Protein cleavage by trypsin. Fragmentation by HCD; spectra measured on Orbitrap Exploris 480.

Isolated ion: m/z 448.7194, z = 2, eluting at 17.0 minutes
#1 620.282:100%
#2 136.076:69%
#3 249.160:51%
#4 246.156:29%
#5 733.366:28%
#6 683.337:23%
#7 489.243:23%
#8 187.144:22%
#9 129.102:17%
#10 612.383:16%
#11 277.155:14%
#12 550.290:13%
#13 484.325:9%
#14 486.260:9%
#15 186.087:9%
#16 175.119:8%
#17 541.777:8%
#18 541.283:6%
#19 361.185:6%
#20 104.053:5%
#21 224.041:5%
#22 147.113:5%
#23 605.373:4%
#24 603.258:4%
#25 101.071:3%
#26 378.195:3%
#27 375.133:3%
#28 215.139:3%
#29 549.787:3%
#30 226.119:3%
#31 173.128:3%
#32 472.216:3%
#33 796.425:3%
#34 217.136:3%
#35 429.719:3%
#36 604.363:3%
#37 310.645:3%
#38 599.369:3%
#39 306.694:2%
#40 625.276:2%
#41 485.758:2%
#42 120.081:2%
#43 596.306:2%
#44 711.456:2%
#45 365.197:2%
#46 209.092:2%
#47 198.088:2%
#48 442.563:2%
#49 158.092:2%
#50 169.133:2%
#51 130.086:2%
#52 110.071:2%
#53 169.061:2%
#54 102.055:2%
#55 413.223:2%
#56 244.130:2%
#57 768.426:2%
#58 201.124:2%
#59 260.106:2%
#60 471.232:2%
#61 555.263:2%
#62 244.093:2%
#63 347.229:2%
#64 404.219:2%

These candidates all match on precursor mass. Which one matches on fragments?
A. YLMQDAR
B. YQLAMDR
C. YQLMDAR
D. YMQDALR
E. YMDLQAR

A, which is YLMQDAR. Matches (b and y ions) = 8 for A, 2 for B, 4 for C, 2 for D and 3 for E.

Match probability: 0.99
Identified fragments: 175.119 -> y1, 246.156 -> y2, 361.185 -> y3, 489.243 -> y4, 620.282 -> y5, 310.645 -> y5(2+), 733.366 -> y6, 277.155 -> b2, 158.092 -> y1-NH3, 471.232 -> y4-H2O, 472.216 -> y4-NH3, 603.258 -> y5-NH3, 249.160 -> a2, 244.093 -> internal QD, 260.106 -> internal MQ, 375.133 -> internal MQD, 101.071 -> imm(Q), 104.053 -> imm(M), 136.076 -> imm(Y)